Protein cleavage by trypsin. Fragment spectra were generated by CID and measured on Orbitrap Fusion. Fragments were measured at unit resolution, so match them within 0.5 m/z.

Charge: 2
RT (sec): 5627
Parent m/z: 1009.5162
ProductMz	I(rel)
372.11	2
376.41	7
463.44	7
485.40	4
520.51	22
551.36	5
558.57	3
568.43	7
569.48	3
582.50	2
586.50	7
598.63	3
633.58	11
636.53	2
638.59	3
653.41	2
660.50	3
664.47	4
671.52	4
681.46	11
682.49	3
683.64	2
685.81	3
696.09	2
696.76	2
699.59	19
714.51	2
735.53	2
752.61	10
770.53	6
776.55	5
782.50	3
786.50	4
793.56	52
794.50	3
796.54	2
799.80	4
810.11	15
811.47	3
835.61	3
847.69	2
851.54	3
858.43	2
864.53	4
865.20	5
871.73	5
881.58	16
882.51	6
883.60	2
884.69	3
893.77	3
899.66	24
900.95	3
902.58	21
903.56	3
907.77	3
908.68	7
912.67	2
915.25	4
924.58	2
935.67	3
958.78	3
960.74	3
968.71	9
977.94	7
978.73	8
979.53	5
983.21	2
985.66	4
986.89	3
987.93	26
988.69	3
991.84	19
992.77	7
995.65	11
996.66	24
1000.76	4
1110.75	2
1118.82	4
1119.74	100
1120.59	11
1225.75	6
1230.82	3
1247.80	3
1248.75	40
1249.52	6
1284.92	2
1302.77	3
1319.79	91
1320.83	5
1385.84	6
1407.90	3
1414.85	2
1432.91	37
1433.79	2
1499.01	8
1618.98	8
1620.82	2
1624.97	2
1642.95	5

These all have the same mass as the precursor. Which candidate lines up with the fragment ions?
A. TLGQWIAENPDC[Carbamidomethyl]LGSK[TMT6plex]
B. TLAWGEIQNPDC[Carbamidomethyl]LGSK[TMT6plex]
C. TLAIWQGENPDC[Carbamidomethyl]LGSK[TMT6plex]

A, that is, TLGQWIAENPDC[Carbamidomethyl]LGSK[TMT6plex].

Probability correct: 99%
Annotation: 376.41 y_1 +K[TMT6plex] | 463.44 y_2 +S | 520.51 y_3 +G | 633.58 y_4 +L | 793.56 y_5 +C[Carbamidomethyl] | 908.68 y_6 +D | 1119.74 y_8 +NP | 1248.75 y_9 +E | 1319.79 y_10 +A | 660.50 y_10^2+ | 1432.91 y_11 +I | 1618.98 y_12 +W | 810.11 y_12^2+ | 902.58 y_14^2+ +GQ | 586.50 b_5 | 699.59 b_6 +I | 770.53 b_7 +A | 899.66 b_8 +E | 1110.75 b_10 +NP | 1225.75 b_11 +D | 1385.84 b_12 +C[Carbamidomethyl] | 1499.01 b_13 +L | 1642.95 b_15 +GS | 776.55 y_5-NH3 | 1230.82 y_9-H2O | 1302.77 y_10-NH3 | 1414.85 y_11-H2O | 568.43 b_5-H2O | 681.46 b_6-H2O | 752.61 b_7-H2O | 881.58 b_8-H2O | 995.65 b_9-H2O | 996.66 b_9-NH3 | 1624.97 b_15-H2O | 671.52 a_6 | 985.66 a_9 | 794.50 y_5 M+1 | 1120.59 y_8 M+1 | 1320.83 y_10 M+1 | 1433.79 y_11 M+1